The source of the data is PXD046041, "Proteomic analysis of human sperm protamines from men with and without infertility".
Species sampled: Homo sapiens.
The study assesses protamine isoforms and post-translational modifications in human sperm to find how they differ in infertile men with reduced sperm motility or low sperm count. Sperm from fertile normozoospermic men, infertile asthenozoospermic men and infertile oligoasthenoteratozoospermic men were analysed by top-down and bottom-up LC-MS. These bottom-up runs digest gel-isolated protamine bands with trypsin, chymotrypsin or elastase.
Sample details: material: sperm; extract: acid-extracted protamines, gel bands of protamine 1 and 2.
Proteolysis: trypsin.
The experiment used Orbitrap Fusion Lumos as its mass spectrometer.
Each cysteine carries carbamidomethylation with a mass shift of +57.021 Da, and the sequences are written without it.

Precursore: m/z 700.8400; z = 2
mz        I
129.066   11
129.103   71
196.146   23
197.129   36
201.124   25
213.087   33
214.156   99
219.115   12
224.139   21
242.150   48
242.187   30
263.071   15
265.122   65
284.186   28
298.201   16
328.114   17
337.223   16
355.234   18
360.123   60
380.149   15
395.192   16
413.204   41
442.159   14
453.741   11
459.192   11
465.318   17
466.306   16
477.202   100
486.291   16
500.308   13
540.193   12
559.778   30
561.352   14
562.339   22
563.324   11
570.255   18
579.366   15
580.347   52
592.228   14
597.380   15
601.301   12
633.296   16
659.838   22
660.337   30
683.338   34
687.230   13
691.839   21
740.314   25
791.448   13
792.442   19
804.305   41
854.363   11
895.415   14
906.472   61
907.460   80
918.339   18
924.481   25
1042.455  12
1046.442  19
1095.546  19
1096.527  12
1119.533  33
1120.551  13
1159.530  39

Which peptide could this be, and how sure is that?
  QILKNPDDPDM[Oxidation]V, high, 99%

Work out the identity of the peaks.
201.124: y2-64, 213.087: PD internal, 214.156: a2, 224.139: b2-18, 242.150: b2, 242.187: LK internal, 263.071: DM[Oxidation] internal, 265.122: y2, 328.114: PDD internal, 337.223: b3-18, 355.234: b3, 360.123: PDM[Oxidation] internal, 380.149: y3, 413.204: y4-64, 442.159: NPDD internal, 453.741: b8-18(2+), 459.192: y4-18, 465.318: b4-18, 466.306: b4-17, 477.202: y4, 540.193: PDDPD internal, 559.778: b10-18(2+), 579.366: b5-18, 580.347: b5-17, 592.228: y5, 597.380: b5, 633.296: b11-18(2+), 687.230: PDDPDM[Oxidation] internal, 691.839: precursor-18(2+), 740.314: y7-64, 791.448: b7-18, 804.305: y7, 906.472: b8-18, 907.460: b8-17, 918.339: y8, 924.481: b8, 1046.442: y9, 1119.533: b10-17, 1159.530: y10

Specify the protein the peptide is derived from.
Filaggrin (FLG, P20930), residues 43 to 54.

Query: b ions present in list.
b2, b3, b5 and b8.